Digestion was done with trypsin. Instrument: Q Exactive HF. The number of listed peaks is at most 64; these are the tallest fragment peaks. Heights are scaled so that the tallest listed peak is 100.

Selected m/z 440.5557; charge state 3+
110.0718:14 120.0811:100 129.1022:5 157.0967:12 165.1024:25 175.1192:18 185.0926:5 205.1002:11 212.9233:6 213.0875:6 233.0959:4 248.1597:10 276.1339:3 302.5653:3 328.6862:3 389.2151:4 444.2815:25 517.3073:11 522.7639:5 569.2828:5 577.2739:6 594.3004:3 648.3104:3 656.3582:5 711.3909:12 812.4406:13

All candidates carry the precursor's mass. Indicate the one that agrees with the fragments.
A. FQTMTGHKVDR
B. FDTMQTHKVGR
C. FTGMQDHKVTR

Option A.

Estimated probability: 0.99
Annotated peaks: imm. H at 110.0718, imm. F at 120.0811, y1 at 175.1192, internal-TM-CO at 205.1002, internal-TM at 233.0959, b2 at 276.1339, y3 at 389.2151, y4 at 517.3073, y9²⁺ at 522.7639, y6 at 711.3909, y7 at 812.4406